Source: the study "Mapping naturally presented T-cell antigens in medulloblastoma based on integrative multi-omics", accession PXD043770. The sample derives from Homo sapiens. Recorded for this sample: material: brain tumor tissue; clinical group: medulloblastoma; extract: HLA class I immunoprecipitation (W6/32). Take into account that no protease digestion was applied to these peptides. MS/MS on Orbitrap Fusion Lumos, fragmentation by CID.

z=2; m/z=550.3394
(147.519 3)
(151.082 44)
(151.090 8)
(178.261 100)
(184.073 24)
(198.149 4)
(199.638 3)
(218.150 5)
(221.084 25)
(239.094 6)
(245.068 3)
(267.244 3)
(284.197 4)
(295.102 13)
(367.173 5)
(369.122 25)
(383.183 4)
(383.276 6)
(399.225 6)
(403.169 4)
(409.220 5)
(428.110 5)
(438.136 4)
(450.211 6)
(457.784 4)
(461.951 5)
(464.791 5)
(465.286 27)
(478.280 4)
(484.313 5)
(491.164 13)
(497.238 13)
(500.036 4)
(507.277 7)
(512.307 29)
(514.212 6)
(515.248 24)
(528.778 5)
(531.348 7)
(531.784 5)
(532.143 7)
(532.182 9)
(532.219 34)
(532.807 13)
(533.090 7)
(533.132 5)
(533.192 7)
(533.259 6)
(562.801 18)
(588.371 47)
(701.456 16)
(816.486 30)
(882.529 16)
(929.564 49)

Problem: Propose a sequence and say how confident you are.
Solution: AVLDLGSLLAK
Estimated confidence: 99%
Close rivals: none in contention

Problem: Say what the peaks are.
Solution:
- y9, 929.564
- y6, 588.371
- y8, 816.486
- b5, 512.307
- y9(2+), 465.286
- y7, 701.456
- b9, 882.529
- y5, 531.348
- b4, 399.225
- a5, 484.313
- y2, 218.150
- b3, 284.197

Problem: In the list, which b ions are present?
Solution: b3, b4, b5 and b9.

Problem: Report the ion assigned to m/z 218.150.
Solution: Peak at m/z 218.150, assigned y2: the last 2 residues (AK), charge 1+.

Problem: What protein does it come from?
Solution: Protein FAM149A (FAM149A, A5PLN7), residues 4 to 14.

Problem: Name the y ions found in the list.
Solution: y2, y5, y6, y7, y8 and y9.